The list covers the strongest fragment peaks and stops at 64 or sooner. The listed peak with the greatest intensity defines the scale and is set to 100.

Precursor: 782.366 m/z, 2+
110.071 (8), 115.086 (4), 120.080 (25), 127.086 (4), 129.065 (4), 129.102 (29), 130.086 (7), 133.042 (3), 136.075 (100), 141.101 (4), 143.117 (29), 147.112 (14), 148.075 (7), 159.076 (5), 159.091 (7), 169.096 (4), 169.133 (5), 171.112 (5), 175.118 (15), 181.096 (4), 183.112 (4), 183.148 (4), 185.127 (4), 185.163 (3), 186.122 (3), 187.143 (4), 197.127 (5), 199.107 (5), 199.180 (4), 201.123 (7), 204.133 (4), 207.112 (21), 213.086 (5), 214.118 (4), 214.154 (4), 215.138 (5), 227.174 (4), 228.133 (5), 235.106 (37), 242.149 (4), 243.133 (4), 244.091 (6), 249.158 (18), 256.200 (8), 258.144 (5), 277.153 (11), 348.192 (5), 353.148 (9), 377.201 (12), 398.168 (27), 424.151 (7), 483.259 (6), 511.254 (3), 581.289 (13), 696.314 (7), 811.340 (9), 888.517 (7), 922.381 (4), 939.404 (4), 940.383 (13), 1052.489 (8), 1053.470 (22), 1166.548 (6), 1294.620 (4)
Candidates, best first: {"YAYIIEN(deam)DGFTEK": "99%"}
Modified residues: deamidation on N7
Chemical formula: C72H102N14O25
Explained intensity: 65%
Bond coverage: 9 of 12
From protein: Iron starvation induced protein (ISIP2A, B7FYL2)
Position in protein: 391-403
Organism: Phaeodactylum tricornutum
Precursor neutral mass: 1562.717 Da
Assigned peaks: 120.080 -> imm(F) | 129.102 -> y1-H2O | 130.086 -> y1-NH3 | 136.075 -> imm(Y) | 147.112 -> y1 | 199.180 -> int II-CO | 207.112 -> a2 | 215.138 -> int IE-CO | 227.174 -> int II | 235.106 -> b2 | 243.133 -> int IE | 249.158 -> int YI-CO | 258.144 -> y2-H2O | 277.153 -> int YI | 348.192 -> int AYI | 377.201 -> y3 | 398.168 -> b3 | 483.259 -> a4 | 511.254 -> b4 | 581.289 -> y5 | 696.314 -> y6 | 811.340 -> y7 | 922.381 -> y8-H2O | 940.383 -> y8 | 1053.470 -> y9 | 1166.548 -> y10

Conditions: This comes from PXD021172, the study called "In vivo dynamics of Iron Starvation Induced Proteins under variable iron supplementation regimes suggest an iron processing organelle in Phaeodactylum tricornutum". Species: Phaeodactylum tricornutum. Experimental condition: material: cells. Enzymatic digestion was performed using trypsin. MS/MS acquired on Q Exactive Plus.